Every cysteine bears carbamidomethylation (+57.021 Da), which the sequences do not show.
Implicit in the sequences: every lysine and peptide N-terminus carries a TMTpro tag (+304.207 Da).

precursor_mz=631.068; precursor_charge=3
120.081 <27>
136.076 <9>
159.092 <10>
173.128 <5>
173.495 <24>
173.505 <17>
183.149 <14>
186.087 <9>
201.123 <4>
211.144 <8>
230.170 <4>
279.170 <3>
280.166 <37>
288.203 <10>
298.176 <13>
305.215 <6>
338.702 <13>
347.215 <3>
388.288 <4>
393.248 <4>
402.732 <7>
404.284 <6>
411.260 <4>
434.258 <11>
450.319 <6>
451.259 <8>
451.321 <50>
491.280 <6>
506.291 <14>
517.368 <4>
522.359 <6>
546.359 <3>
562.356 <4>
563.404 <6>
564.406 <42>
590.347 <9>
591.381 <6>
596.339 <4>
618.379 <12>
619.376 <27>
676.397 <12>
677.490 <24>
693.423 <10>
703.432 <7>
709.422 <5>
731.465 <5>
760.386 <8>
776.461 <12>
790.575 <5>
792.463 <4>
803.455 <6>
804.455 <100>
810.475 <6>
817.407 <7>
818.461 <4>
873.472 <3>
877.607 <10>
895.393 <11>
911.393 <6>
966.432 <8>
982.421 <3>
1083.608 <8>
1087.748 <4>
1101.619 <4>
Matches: {"SGGIGQPLSLLLK": 0.99}
Molecular formula: C74[13C]14H153N17[15N]4O23
Intensity explained: 57%
Bond coverage: 9 of 12
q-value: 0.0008
Protein match: Malate dehydrogenase, mitochondrial (Mdh2, P08249)
Species: Mus musculus
Precursor neutral mass: 1890.182 Da
Cleavage: one end was not made by the enzyme
Order not shown by the fragments: S1-G3, P7-L8
Fragment ions:
- 451.321: y1
- 564.406: y2
- 677.490: y3
- 790.575: y4
- 877.607: y5
- 1087.748: y7
- 506.291: b3
- 619.376: b4
- 676.397: b5
- 804.455: b6
- 1101.619: b9
- 1083.608: b9-H2O
- 591.381: a4
- 776.461: a6
- 173.128: internal-LS-CO
- 183.149: internal-PL-CO
- 186.087: internal-GQ
- 201.123: internal-LS
- 211.144: internal-PL
- 280.166: internal-PLS-H2O
- 298.176: internal-PLS
- 411.260: internal-PLSL
- 305.215: whole tag

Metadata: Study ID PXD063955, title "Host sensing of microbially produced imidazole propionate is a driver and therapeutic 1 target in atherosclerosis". The sample derives from Mus musculus. Proteolytic enzyme: trypsin. Instrument used: Orbitrap Fusion. Fragmentation used: HCD.